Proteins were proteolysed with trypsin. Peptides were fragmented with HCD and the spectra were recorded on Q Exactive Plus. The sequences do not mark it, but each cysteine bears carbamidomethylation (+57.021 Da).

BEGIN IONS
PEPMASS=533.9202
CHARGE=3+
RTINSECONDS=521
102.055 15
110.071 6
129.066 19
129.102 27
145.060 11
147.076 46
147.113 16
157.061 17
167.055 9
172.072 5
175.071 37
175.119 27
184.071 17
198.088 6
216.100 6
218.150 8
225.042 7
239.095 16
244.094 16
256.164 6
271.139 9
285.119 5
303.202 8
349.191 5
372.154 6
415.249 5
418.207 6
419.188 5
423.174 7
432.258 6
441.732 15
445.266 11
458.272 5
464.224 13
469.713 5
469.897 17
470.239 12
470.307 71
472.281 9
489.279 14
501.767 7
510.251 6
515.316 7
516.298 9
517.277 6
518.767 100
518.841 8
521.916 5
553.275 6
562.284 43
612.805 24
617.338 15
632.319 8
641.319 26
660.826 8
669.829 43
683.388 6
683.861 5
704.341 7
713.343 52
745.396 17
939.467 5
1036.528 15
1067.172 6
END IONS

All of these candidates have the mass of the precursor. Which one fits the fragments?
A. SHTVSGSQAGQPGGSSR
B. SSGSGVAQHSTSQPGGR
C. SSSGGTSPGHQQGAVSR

It is C, SSSGGTSPGHQQGAVSR. b and y ions that find a matching peak: 1 for A, 5 for B and 16 for C.

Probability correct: 99%
Identified fragments: imm H 110.071, internal GA 129.066, internal SG 145.060, a2 147.076, b2-18 157.061, b2 175.071, y1 175.119, internal GGT-18 198.088, internal GGT 216.100, b3-18 244.094, y4 432.258, y8^2 441.732, y9^2 470.239, y5 489.279, y10-17^2 510.251, y10^2 518.767, y11-18^2 553.275, y11^2 562.284, y12^2 612.805, y6 617.338, y13-18^2 632.319, y13^2 641.319, y14-18^2 660.826, y14^2 669.829, y15-18^2 704.341, y15^2 713.343, y7 745.396, y9 939.467, y10 1036.528